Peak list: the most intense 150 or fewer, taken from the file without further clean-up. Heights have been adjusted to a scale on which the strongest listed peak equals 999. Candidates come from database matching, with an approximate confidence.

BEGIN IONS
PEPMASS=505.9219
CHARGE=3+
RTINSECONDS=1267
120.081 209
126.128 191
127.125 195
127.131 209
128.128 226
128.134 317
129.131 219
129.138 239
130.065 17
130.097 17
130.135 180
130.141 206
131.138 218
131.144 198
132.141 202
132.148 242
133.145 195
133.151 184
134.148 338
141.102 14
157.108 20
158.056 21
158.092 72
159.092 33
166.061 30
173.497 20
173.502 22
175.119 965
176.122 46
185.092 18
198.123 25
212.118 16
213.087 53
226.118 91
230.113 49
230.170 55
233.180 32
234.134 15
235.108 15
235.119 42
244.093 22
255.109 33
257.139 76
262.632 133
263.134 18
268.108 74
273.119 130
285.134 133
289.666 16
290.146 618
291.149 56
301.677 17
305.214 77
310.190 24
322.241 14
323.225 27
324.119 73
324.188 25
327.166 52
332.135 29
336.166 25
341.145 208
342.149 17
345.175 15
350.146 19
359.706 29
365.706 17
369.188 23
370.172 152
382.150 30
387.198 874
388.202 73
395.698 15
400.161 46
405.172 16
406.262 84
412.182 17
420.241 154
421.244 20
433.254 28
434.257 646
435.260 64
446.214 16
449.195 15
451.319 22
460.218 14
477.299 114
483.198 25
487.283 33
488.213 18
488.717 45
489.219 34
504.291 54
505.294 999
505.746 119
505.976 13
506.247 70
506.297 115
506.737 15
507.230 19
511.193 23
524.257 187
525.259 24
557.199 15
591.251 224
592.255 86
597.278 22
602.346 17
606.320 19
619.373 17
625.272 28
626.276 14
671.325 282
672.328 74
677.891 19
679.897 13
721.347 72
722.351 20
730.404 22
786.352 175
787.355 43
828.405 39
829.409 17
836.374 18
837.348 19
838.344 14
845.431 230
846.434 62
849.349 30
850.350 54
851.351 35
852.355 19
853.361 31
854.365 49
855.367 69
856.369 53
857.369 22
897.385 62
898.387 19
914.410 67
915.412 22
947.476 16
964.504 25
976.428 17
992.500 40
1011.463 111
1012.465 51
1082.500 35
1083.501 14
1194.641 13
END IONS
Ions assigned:
mz,ion
175.119,y1+
290.146,y2+
387.198,y3+
524.257,y4+
262.632,y4++
671.325,y5+
336.166,y5++
786.352,y6+
914.410,y7+
1011.463,y8+
1082.500,y9+
434.257,b1+
602.346,b3+
730.404,b4+
845.431,b5+
992.500,b6+
157.108,y1-H2O+
158.092,y1-NH3+
273.119,y2-NH3+
369.188,y3-H2O+
370.172,y3-NH3+
506.247,y4-H2O+
897.385,y7-NH3+
449.195,y7-NH3++
487.283,b2-H2O+
828.405,b5-NH3+
406.262,a1+
477.299,a2+
964.504,a6+
185.092,PD-CO internal
198.123,PQ-CO internal
213.087,PD internal
226.118,PQ internal
235.119,HP internal
244.093,QD internal
257.139,FH-CO internal
285.134,FH internal
341.145,PQD internal
350.146,HPD internal
400.161,DFH internal
412.182,APQD internal
488.213,PQDF internal
625.272,PQDFH internal
120.081,imm F
305.214,cleaved tag
126.128,tag reporter
127.125,tag reporter
127.131,tag reporter
128.128,tag reporter
128.134,tag reporter
129.131,tag reporter
129.138,tag reporter
130.135,tag reporter
130.141,tag reporter
131.138,tag reporter
131.144,tag reporter
132.141,tag reporter
132.148,tag reporter
133.145,tag reporter
133.151,tag reporter
134.148,tag reporter
176.122,y1+ M+1
263.134,y4++ M+1
291.149,y2+ M+1
342.149,PQD internal M+1
388.202,y3+ M+1
435.260,b1+ M+1
525.259,y4+ M+1
626.276,PQDFH internal M+1
672.328,y5+ M+1
787.355,y6+ M+1
829.409,b5-NH3+ M+1
846.434,b5+ M+1
898.387,y7-NH3+ M+1
915.412,y7+ M+1
1012.465,y8+ M+1
1083.501,y9+ M+1
Sequences that fit:
1. [+304.2071]-EAPQDFHPDR (0.99)
Mods: a TMTpro tag on the N-terminus; Formula: C60[13C]7H99N17[15N]2O21; Calculated monoisotopic mass: 1514.7438 Da; Error: +0.0 ppm; Bond coverage: 9 of 9; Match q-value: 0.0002; Species: Rattus norvegicus

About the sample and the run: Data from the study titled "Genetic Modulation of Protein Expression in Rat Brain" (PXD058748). Species sampled: Rattus norvegicus. Sample conditions: material: whole brain. The protein sample was treated with trypsin for digestion. For these measurements the instrument was Orbitrap Fusion and fragmentation was done by HCD.